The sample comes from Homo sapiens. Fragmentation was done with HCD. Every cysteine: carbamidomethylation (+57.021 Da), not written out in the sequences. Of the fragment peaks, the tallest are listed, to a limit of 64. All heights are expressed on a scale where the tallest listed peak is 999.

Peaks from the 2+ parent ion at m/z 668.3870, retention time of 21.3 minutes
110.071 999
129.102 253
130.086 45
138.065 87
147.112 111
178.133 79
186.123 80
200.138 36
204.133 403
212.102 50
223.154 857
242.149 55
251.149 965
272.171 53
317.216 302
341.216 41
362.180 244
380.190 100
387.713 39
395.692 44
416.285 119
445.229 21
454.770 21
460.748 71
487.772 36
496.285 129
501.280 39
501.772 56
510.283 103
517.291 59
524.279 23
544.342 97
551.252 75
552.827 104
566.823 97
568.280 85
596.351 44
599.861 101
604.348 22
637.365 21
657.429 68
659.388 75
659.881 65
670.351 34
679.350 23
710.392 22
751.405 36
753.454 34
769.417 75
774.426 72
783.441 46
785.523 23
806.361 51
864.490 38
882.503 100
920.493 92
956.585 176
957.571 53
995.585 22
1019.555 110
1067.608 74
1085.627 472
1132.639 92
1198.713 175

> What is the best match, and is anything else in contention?
1) HLEGNKLQVLGK | 0.90

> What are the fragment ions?
Imm-H = 110.071 | b2 = 251.149 | a2 = 223.154 | y10 = 1085.627 | y2 = 204.133 | y3 = 317.216 | y1-H2O = 129.102 | b3-H2O = 362.180 | y9 = 956.585 | y11 = 1198.713 | y4 = 416.285 | y1 = 147.112 | b9 = 1019.555 | b9^2+ = 510.283 | y11^2+ = 599.861 | b3 = 380.190 | b10^2+ = 566.823 | y5 = 544.342 | b8 = 920.493 | b10 = 1132.639 | y2-H2O = 186.123 | prec-H2O^2+ = 659.388 | b5 = 551.252 | y10-H2O = 1067.608 | b7-H2O = 774.426 | b8^2+ = 460.748 | y6 = 657.429 | prec-NH3^2+ = 659.881 | b9-NH3^2+ = 501.772 | int LQ = 242.149 | y1-NH3 = 130.086 | int LQV = 341.216 | b7-H2O^2+ = 387.713 | b9-H2O^2+ = 501.280 | y7 = 785.523 | b6 = 679.350

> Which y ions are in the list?
y1, y2, y3, y4, y5, y6, y7, y9, y10 and y11.

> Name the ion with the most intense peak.
m/z 110.071: Imm-H, the immonium ion of histidine.

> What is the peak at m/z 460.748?
The ion observed at m/z 460.748 is b8^2+. It represents the first 8 residues (HLEGNKLQ), charge 2+.

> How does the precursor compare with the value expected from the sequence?
A theoretical m/z of 668.3908 puts the error at -5.7 ppm.